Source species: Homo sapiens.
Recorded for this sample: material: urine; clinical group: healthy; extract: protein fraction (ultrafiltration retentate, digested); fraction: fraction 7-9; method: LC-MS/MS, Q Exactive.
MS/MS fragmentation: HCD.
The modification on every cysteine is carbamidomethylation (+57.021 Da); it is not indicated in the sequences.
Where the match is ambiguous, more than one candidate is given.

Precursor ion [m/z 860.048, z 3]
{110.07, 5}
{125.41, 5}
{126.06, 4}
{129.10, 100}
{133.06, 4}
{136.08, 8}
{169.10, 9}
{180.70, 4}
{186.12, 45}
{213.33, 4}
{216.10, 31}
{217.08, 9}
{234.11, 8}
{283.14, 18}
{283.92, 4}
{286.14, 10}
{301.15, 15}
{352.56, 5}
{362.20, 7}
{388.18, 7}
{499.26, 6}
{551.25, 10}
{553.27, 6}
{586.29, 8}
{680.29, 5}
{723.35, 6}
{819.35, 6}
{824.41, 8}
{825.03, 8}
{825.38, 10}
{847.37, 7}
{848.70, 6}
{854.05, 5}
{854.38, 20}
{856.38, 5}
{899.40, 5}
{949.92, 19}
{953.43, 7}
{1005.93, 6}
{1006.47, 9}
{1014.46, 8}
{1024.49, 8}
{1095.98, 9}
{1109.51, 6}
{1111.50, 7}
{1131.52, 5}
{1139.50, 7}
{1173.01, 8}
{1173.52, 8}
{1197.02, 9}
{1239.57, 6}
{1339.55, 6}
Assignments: 234.11 [y2 +QS] | 362.20 [y3 +K] | 499.26 [y4 +H] | 586.29 [y5 +S] | 723.35 [y6 +H] | 824.41 [y7 +T] | 953.43 [y8 +E] | 1024.49 [y9 +A] | 1111.50 [y10 +S] | 1239.57 [y11 +Q] | 899.40 [y16(2+)] | 949.92 [y17(2+) +T] | 1014.46 [y18(2+) +E] | 1095.98 [y19(2+) +Y] | 1139.50 [y20(2+) +S] | 1197.02 [y21(2+) +D] | 186.12 [b2 +GK] | 301.15 [b3 +D] | 388.18 [b4 +S] | 551.25 [b5 +Y] | 680.29 [b6 +E] | 1109.51 [b10] | 1339.55 [b12 +DD] | 1173.01 [b21(2+)] | 216.10 [y2-18] | 217.08 [y2-17] | 1006.47 [y9-18] | 847.37 [y15-17(2+)] | 1005.93 [y18-17(2+)] | 169.10 [b2-17] | 283.14 [b3-18] | 854.05 [prec-18(3+)] | 854.38 [prec-17(3+)] | 110.07 [imm(H)] | 136.08 [imm(Y)]
Best match: GKDSYETSQLDDQSAETHSHKQS
Probability: 99%
Next best: -
Chemical formula: C104H160N32O45 | Share of listed intensity explained: 65% | Cleavages seen: 17 of 22 | Protein: Osteopontin (SPP1, P10451) | Protein's organism: Homo sapiens | Order taken from the database: G1-K2, S8-L10, Q22-S23